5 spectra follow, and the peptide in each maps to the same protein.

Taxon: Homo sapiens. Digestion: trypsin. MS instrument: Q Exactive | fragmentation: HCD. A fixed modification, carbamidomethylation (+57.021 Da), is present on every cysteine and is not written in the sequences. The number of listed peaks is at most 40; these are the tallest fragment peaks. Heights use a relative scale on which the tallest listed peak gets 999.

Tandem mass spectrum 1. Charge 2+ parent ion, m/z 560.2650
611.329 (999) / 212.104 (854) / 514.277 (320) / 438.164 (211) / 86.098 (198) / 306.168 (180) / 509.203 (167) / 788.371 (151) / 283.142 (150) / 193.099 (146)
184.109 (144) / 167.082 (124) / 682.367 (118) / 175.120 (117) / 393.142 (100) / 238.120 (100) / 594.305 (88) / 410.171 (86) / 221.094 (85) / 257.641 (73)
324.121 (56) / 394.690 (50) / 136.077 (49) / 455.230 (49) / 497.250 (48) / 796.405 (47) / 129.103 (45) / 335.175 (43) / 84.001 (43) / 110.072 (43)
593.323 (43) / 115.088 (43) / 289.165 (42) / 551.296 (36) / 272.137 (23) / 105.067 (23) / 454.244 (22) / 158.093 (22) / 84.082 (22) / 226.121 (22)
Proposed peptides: {"[-17.0265]-QDPNAPPQNR": "99%"}
What each peak is: 158.093 (y1-NH3), 175.120 (y1), 184.109 (int. PN-CO), 212.104 (int. PN), 226.121 (int. PQ), 272.137 (y2-NH3), 283.142 (int. PNA), 289.165 (y2), 306.168 (y5++), 324.121 (b3), 410.171 (a4), 438.164 (b4), 497.250 (y4-NH3), 509.203 (b5), 514.277 (y4), 594.305 (y5-NH3), 611.329 (y5), 682.367 (y6), 796.405 (y7)

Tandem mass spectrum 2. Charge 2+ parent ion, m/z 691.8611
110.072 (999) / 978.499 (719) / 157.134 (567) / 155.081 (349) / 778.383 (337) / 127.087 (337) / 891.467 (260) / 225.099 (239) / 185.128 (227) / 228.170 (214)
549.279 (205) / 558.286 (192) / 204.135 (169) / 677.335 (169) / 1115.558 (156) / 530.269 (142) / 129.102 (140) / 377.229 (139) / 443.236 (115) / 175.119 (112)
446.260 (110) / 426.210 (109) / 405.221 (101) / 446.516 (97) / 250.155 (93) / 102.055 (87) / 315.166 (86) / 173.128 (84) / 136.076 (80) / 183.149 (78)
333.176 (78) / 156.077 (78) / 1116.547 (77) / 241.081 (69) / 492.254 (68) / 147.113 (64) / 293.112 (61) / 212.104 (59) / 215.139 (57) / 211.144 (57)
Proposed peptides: {"GPIHSLTFSPNGR": "99%"}
What each peak is: 110.072 (Imm-H), 127.087 (a2), 155.081 (b2), 175.119 (y1), 183.149 (int. PI-CO), 211.144 (int. PI), 212.104 (int. PN), 215.139 (int. LT), 225.099 (int. HS), 250.155 (b3-H2O), 377.229 (a4), 405.221 (b4), 426.210 (y4-NH3), 443.236 (y4), 492.254 (b5), 530.269 (y5), 549.279 (y10-H2O++), 558.286 (y10++), 677.335 (y6), 778.383 (y7), 891.467 (y8), 978.499 (y9), 1115.558 (y10)

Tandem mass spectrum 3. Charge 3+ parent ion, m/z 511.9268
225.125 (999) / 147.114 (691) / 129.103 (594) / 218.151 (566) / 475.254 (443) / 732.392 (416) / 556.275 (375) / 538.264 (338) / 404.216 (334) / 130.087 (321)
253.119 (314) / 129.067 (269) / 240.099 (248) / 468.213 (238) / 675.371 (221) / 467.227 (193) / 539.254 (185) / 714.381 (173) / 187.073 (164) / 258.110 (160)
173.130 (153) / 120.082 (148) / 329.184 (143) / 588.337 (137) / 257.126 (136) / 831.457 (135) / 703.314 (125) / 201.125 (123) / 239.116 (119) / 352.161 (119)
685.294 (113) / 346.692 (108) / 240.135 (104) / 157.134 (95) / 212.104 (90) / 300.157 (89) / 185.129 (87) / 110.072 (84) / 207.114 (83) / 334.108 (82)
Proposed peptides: {"QQIDAM[+15.9949]VGSLAGEAK": "99%"}
What each peak is: 129.067 (int. AG), 129.103 (y1-H2O), 130.087 (y1-NH3), 147.114 (y1), 157.134 (int. LA-CO), 185.129 (int. LA), 187.073 (int. DA), 201.125 (y2-NH3), 218.151 (y2), 239.116 (b2-H2O), 240.099 (b2-NH3), 257.126 (b2), 258.110 (int. AGE), 300.157 (int. IDA), 329.184 (y3-H2O), 334.108 (int. DAM[+15.9949]), 404.216 (y4), 467.227 (b4-H2O), 468.213 (b4-NH3), 475.254 (y5), 538.264 (b5-H2O), 539.254 (b5-NH3), 556.275 (b5), 588.337 (y6), 675.371 (y7), 703.314 (b6), 714.381 (y8-H2O), 732.392 (y8), 831.457 (y9)

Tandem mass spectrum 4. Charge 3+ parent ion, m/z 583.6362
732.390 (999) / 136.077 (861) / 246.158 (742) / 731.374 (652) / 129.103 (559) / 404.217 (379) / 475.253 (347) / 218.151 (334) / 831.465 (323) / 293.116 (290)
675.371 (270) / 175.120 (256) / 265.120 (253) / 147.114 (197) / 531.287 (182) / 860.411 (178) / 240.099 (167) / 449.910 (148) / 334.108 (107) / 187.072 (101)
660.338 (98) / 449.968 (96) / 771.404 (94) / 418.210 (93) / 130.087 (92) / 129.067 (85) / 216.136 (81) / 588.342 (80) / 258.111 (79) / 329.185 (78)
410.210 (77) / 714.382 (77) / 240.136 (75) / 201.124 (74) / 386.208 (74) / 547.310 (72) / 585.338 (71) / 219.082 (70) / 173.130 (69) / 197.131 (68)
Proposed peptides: {"SKQQIDAM[+15.9949]VGSLAGEAK": "99%"}
What each peak is: 129.103 (y1-H2O), 130.087 (y1-NH3), 147.114 (y1), 201.124 (y2-NH3), 216.136 (b2), 218.151 (y2), 240.099 (int. AGE-H2O), 258.111 (int. AGE), 329.185 (y3-H2O), 334.108 (int. DAM[+15.9949]), 386.208 (b7++), 404.217 (y4), 475.253 (y5), 585.338 (b5), 588.342 (y6), 675.371 (y7), 714.382 (y8-H2O), 732.390 (y8), 771.404 (b7), 831.465 (y9)

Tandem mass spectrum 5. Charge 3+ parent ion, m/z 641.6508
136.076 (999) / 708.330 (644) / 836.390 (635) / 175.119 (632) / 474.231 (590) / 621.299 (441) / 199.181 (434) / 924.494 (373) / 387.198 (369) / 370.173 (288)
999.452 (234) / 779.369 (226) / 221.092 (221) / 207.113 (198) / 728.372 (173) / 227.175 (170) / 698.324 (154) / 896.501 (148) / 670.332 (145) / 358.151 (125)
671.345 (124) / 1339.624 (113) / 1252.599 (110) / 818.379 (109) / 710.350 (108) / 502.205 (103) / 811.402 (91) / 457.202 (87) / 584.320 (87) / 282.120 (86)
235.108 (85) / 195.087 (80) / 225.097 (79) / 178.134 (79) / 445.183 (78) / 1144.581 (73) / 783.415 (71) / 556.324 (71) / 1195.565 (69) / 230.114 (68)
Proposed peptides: {"ILYGHSGPVYGASFSPDR": "99%"}
What each peak is: 136.076 (Imm-Y), 175.119 (y1), 195.087 (int. GH), 199.181 (a2), 207.113 (int. SF-CO), 221.092 (int. YG), 225.097 (int. HS), 227.175 (b2), 235.108 (int. SF), 282.120 (int. GHS), 358.151 (int. YGH), 370.173 (y3-NH3), 387.198 (y3), 445.183 (int. YGHS), 457.202 (y4-NH3), 474.231 (y4), 556.324 (a5), 584.320 (b5), 621.299 (y5), 671.345 (b6), 708.330 (y6), 728.372 (b7), 779.369 (y7), 818.379 (y8-H2O), 836.390 (y8), 896.501 (a9), 924.494 (b9), 999.452 (y9), 1144.581 (b11), 1195.565 (y11), 1252.599 (y12), 1339.624 (y13)

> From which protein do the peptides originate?
Transcription initiation factor TFIID subunit 5 (TAF5, Q15542).

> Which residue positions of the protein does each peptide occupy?
SKQQIDAMVGSLAGEAK (348-364), QQIDAMVGSLAGEAK (350-364), QDPNAPPQNR (417-426), ILYGHSGPVYGASFSPDR (538-555), GPIHSLTFSPNGR (670-682).

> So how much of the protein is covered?
A total of 58 of 800 residues (7%).